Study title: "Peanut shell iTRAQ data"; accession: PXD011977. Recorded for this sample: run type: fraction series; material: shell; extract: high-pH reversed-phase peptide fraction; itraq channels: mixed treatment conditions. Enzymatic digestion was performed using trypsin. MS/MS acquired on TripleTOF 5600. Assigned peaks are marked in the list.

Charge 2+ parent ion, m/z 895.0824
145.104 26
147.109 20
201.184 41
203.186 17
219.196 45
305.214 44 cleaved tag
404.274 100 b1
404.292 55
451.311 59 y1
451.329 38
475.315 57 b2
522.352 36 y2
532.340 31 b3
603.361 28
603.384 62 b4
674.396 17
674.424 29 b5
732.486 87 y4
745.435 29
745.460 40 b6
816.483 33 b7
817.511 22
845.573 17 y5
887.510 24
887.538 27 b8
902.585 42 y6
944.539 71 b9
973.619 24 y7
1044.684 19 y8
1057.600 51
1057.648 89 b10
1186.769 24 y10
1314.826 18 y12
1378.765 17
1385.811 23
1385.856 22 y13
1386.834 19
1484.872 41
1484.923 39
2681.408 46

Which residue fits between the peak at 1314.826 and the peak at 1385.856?
The residue mass of alanine (A) is 71.037, which matches the gap of 71.030.

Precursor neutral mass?
It comes to 1788.150 Da, via (m/z − 1.00728) × 2.

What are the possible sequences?
(+304.21)-VAGAAAAAGLPLAK(+304.21)
Estimated confidence: 0.99

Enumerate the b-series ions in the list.
b1, b2, b3, b4, b5, b6, b7, b8, b9 and b10.

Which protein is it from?
3,4-dihydroxy-2-butanone kinase (Ahy_B05g075600, A0A444Z1I5), residues 168 to 181 (other genes whose proteins hold it: 1).